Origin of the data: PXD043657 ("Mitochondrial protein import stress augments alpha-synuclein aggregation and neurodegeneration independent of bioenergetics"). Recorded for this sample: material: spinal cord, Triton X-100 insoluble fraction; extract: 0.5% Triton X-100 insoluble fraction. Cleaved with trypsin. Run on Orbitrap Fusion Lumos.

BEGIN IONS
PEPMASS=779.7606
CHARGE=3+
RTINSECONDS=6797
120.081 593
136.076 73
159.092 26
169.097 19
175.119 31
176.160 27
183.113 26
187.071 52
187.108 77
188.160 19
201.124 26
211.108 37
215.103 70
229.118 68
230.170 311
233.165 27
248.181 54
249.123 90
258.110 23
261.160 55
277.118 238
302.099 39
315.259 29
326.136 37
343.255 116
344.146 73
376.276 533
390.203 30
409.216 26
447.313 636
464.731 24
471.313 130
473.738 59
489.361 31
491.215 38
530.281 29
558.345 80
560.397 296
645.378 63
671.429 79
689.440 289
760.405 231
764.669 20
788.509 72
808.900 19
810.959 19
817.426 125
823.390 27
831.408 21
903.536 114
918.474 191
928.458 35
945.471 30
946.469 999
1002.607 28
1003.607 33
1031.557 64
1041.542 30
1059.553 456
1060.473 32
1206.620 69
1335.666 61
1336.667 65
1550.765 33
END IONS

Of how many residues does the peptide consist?
It contains 17 residues.

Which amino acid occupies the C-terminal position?
K, that is, lysine.

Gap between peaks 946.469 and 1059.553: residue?
The separation is 113.084, consistent with leucine or isoleucine (L/I) at residue mass 113.084.

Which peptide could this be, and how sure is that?
(tmt)-LQSSDGEIFEVDVEIAK(tmt)
ID confidence: very high, 99%

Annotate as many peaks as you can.
120.08 (F immonium), 187.07 (int. GE), 187.11 (int. VD-28), 201.12 (int. EV-28), 211.11 (int. EV-18), 215.10 (int. VD), 229.12 (int. EV), 230.17 (cleaved tag), 233.17 (int. IF-28), 249.12 (int. FE-28), 261.16 (int. IF), 277.12 (int. FE), 302.10 (int. DGE), 315.26 (a1), 326.14 (int. EVD-18), 343.26 (b1), 344.15 (int. EVD), 376.28 (y1), 390.20 (int. EIF), 447.31 (y2), 471.31 (b2), 491.22 (int. FEVD), 558.35 (b3), 560.40 (y3), 645.38 (b4), 671.43 (y4-18), 689.44 (y4), 760.41 (b5), 788.51 (y5), 817.43 (b6), 903.54 (y6), 918.47 (a7), 928.46 (b7-18), 946.47 (b7), 1002.61 (y7), 1003.61 (y7+i), 1031.56 (a8), 1041.54 (b8-18), 1059.55 (b8), 1206.62 (b9), 1335.67 (b10), 1336.67 (b10+i)

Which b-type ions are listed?
b1, b2, b3, b4, b5, b6, b7, b8, b9 and b10.

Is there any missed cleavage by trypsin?
None present.

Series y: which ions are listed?
y1, y2, y3, y4, y5, y6 and y7.

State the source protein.
S-phase kinase-associated protein 1 (Skp1, Q9WTX5), residues 6 to 22.